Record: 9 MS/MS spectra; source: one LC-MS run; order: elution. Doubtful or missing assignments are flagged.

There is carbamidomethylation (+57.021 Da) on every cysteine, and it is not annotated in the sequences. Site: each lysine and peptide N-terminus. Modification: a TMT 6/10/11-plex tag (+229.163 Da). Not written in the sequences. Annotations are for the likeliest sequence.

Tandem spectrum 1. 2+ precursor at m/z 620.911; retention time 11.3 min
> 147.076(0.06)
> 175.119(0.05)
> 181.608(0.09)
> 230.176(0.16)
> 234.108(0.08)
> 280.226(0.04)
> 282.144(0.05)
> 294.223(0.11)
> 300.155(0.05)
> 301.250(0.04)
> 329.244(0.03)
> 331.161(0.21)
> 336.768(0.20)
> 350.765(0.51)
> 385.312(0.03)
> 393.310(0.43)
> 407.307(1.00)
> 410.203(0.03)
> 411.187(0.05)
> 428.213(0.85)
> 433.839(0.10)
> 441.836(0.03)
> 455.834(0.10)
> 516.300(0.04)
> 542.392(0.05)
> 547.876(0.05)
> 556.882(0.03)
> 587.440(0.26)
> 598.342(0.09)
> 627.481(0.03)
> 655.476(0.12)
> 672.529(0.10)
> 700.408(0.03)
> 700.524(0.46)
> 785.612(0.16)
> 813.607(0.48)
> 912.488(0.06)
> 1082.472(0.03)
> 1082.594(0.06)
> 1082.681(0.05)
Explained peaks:
y1 +Q	147.08
y2 +S	234.11
y3 +P	331.16
y4 +P	428.21
b1 +K	587.44
b2 +L	700.52
b3 +I	813.61
b4(2+) +P	455.83
b6(2+) +PS	547.88
y4-18	410.20
y4-17	411.19
a2	672.53
a3	785.61
Best candidate: KLIPPSQ (0.99)

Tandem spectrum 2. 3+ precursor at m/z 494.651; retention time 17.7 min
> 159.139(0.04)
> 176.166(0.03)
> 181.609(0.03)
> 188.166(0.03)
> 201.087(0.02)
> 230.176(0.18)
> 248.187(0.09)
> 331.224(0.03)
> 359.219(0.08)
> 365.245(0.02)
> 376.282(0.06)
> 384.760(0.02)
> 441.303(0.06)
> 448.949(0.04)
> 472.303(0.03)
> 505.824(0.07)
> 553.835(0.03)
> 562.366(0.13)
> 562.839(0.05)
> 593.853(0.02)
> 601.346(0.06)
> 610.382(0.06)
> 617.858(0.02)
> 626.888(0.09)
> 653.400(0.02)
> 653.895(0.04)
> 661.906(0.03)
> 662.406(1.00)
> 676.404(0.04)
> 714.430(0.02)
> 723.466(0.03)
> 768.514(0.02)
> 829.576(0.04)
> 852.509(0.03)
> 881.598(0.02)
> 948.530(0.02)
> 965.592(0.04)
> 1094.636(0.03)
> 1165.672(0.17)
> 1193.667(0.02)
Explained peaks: nothing assigned
Best candidate: unknown

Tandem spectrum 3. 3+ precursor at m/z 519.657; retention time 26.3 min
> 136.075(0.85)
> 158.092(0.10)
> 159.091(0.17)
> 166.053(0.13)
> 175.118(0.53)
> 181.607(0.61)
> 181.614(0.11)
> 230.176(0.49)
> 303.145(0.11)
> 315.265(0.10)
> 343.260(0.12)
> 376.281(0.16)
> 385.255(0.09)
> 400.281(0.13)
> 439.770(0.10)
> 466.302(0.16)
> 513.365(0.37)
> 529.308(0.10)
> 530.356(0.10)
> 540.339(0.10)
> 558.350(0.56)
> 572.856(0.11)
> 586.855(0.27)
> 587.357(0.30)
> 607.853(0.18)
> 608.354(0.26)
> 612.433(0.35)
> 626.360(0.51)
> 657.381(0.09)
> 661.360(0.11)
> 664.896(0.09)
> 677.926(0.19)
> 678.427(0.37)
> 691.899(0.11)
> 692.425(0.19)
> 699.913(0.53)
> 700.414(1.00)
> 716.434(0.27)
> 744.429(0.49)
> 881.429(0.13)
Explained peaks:
y1 +R	175.12
y3 +PL	385.26
y5 +GS	529.31
y6 +P	626.36
y11(2+)	607.85
b1 +I	343.26
b2 +G	400.28
b3 +L	513.37
b4 +V	612.43
b6(2+) +YR	466.30
b9(2+) +PGS	586.86
y1-17	158.09
y6-18	608.35
a1	315.27
Imm-Y	136.08
b9(2+) 13C	587.36
Best candidate: IGLVYRPGSPLR (0.99)

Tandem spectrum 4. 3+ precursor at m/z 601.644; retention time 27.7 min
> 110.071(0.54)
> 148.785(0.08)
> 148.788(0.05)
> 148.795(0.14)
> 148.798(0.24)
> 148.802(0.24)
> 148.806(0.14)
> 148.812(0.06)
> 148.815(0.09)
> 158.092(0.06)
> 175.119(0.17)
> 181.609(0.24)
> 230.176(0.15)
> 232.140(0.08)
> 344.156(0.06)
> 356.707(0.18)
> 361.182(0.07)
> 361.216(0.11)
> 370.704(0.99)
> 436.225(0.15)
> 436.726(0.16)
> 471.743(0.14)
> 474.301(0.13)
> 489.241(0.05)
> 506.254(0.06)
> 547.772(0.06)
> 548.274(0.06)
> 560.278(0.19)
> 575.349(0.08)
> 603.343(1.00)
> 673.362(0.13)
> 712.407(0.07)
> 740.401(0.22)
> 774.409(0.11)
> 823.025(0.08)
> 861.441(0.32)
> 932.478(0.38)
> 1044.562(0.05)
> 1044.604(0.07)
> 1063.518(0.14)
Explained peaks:
y1 +R	175.12
y3 +GE	361.18
y4 +Q	489.24
y5 +A	560.28
y6 +L	673.36
y7 +T	774.41
y8 +S	861.44
y9 +A	932.48
y10 +M	1063.52
b4	740.40
b4(2+)	370.70
b5(2+) +M	436.23
b6(2+) +A	471.74
y1-17	158.09
y3-17	344.16
b7-18(2+)	506.25
Imm-H	110.07
b5(2+) 13C	436.73
Best candidate: MLEHMASTLAQGER (0.99)

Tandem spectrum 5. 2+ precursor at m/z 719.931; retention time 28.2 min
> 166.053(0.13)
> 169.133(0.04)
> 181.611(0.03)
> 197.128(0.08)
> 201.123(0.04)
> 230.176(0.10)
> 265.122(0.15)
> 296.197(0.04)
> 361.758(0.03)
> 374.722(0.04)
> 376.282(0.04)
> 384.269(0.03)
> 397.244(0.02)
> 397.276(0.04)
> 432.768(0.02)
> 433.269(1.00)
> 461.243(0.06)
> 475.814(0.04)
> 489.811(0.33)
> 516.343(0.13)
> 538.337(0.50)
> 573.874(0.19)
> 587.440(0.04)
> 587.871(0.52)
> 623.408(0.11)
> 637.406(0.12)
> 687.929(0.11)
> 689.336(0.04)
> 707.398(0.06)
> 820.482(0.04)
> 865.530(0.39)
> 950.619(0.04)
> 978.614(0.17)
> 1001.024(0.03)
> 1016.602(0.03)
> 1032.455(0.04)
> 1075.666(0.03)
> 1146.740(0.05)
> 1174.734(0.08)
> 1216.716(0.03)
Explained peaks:
y1 +M[Oxidation]	166.05
y2 +V	265.12
y4 +PV	461.24
b1 +K	587.44
b3 +YD	865.53
b4 +I	978.61
b4(2+)	489.81
b5 +P	1075.67
b5(2+)	538.34
b6 +V	1174.73
b6(2+)	587.87
b7(2+) +V	637.41
a4	950.62
a6	1146.74
precursor-64(2+)	687.93
Best candidate: KYDIPVVM[Oxidation] (0.98)

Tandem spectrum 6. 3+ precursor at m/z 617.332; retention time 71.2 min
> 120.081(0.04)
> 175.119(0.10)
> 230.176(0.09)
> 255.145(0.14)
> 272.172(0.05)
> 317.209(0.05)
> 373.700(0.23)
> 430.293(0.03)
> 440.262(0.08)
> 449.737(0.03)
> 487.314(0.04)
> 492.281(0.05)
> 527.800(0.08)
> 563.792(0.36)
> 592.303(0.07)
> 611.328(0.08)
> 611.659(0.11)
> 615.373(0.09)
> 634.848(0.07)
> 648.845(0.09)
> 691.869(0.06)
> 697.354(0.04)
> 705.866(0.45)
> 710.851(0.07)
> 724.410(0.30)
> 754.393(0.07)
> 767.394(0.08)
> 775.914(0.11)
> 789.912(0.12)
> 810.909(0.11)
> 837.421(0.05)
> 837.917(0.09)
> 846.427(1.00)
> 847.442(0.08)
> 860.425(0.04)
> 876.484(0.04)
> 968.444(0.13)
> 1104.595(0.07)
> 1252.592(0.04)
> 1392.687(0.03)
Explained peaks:
y1 +R	175.12
y2 +P	272.17
y4 +PA	440.26
y7 +GIN	724.41
y13(2+)	710.85
y14(2+) +L	767.39
b1 +S	317.21
b2 +L	430.29
b3 +G	487.31
b4 +Q	615.37
b6 +FN	876.48
y2-17	255.15
precursor-18(3+)	611.33
precursor-17(3+)	611.66
Imm-F	120.08
Best candidate: SLGQFNLDGINPAPR, carrying a sodium ion in place of a proton (+21.982 Da) at an undetermined site (0.90)

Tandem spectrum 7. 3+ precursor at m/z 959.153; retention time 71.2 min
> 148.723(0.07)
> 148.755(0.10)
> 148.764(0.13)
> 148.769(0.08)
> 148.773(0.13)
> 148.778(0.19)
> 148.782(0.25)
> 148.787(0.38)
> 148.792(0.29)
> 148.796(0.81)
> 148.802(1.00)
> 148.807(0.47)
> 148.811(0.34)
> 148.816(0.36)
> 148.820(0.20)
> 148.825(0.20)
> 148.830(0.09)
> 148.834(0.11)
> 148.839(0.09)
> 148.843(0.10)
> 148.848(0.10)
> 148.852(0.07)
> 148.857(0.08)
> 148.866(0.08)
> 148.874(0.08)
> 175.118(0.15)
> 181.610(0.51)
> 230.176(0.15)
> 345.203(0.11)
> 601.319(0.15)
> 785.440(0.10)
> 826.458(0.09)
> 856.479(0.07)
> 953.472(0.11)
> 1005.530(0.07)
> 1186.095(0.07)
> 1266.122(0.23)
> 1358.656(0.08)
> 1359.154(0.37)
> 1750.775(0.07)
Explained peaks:
y1 +R	175.12
y15	1750.78
y23(2+)	1266.12
b1 +D	345.20
b4 +GAQ	601.32
b6 +LA	785.44
b7 +A	856.48
b17(2+)	1005.53
b20(2+) +TME	1186.10
precursor-17(3+)	953.47
Best candidate: DGAQLAALRPEVAEQ[Deamidated]TETMEQAMR (0.40)

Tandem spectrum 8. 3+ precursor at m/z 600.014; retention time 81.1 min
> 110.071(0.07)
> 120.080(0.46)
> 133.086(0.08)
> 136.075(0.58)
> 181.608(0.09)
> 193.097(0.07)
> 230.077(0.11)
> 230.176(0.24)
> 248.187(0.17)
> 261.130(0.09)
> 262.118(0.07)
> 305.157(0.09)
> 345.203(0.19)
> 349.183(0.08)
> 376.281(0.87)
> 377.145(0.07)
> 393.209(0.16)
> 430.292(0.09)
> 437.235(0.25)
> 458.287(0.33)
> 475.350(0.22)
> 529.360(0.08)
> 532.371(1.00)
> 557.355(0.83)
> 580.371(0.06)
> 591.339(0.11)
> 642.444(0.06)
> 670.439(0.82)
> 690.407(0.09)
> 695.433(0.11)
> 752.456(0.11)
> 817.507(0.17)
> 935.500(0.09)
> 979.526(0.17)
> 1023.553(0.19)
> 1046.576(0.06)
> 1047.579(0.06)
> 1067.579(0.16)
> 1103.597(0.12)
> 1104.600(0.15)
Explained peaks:
y1 +K	376.28
y2 +V	475.35
y3 +G	532.37
y4 +Y	695.43
y5 +G	752.46
b1 +D	345.20
b2 +I	458.29
b3 +V	557.36
b4 +I	670.44
b5 +F	817.51
b7 +ND	1046.58
b8 +G	1103.60
a2	430.29
a3	529.36
a4	642.44
Imm-F	120.08
Imm-Y	136.08
b7 13C	1047.58
b8 13C	1104.60
Best candidate: DIVIFNDGYGVK (0.99)

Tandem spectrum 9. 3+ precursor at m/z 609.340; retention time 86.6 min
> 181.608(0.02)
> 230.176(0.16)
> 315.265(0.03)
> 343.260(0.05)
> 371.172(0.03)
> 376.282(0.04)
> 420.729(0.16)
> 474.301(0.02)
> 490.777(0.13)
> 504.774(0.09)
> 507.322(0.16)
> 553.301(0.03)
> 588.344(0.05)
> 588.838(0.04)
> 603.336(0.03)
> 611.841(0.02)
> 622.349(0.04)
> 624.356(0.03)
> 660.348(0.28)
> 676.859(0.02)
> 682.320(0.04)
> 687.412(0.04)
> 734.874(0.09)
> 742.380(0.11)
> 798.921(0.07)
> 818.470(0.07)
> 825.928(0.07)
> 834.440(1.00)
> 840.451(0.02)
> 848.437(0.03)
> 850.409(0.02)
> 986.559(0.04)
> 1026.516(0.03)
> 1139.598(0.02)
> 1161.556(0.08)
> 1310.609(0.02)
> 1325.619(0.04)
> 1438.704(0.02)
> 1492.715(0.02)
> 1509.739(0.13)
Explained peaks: nothing assigned
Best candidate: not identified

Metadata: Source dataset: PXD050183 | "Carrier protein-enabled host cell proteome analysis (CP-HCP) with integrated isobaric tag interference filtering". The sample was obtained from Escherichia coli. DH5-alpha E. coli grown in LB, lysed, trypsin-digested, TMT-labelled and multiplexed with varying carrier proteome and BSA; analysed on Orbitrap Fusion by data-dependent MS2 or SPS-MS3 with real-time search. Conditions of this sample: strain: DH5-alpha; material: cell lysate digest; medium: LB broth. The sample was digested using trypsin. The peptide ions were fragmented by HCD; the mass spectrometer was Orbitrap Fusion.